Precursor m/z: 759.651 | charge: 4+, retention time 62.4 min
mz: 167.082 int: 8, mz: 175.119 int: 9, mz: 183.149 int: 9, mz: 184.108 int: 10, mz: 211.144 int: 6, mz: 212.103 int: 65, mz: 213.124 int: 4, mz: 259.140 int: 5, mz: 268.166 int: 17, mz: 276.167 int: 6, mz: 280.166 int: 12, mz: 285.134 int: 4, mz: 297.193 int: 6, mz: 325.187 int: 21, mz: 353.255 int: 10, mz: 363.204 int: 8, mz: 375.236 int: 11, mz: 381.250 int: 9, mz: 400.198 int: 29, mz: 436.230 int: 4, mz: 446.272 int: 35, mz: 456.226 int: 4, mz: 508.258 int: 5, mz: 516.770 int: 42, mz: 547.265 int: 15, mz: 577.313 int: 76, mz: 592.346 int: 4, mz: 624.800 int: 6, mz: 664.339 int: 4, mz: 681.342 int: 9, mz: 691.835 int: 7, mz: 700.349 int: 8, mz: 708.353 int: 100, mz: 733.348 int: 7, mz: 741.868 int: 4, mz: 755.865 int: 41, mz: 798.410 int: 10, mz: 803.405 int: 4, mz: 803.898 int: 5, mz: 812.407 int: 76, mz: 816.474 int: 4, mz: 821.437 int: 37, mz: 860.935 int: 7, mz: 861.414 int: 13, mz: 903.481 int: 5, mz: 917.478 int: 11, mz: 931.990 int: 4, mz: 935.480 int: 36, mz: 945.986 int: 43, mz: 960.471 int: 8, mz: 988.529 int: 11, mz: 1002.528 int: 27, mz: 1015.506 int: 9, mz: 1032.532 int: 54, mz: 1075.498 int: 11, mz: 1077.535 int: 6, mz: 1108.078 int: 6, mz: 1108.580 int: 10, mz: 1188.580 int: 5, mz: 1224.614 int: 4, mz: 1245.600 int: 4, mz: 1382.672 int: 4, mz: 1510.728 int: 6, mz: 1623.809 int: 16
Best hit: VYHFWQVDLGHQLPIGLPNIMMAVTR
Probability: 99%
Alternatives: none found
Modified residues: none; Chemical formula: C141H215N37O34S2; Share of listed intensity explained: 87%; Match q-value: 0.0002; Protein: Oil body-associated protein 1A (OBAP1A, Q9ZVY7); Protein positions: 148-173; Organism: Arabidopsis thaliana; Order not fixed by the main ion series: V1-H3, Q6-V7
Fragment matches:
y6 708.353
y5 577.313
b13++ 812.407
internal-PN 212.103
y9 1032.532
b16++ 945.986
y9++ 516.770
b12++ 755.865
y7 821.437
y8 935.480
y4 446.272
b3 400.198
b17++ 1002.528
internal-LPN 325.187
internal-PIG 268.166
b13 1623.809
b4 547.265
y3 375.236
b8 1075.498
b15++ 917.478
internal-PN-CO 184.108
b19++ isotope 1108.580
y1 175.119
y9-NH3 1015.506
internal-LPIG 381.250
internal-LP-CO 183.149
b7 960.471
b5 733.348
b11++ 691.835
b14++ 860.935
y2 276.167
b19++ 1108.078
b12 1510.728
internal-LP 211.144
b9 1188.580
y2-NH3 259.140
y9-NH3++ 508.258
b13-NH3++ 803.898
b11 1382.672
b13-H2O++ 803.405
internal-HF 285.134
b10 1245.600
internal-PNIM 456.226
internal-PIGLPN 592.346
internal-LGHQ 436.230

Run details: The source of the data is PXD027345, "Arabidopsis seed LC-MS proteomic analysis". Sampled organism(s): Arabidopsis thaliana. The sample: strain: Columbia-0; material: germinating seeds; genotype: wild type; extract: total protein, chloroform/methanol precipitation, tryptic digest. The proteins were cleaved with trypsin. Fragmentation: HCD; instrument: Q Exactive HF.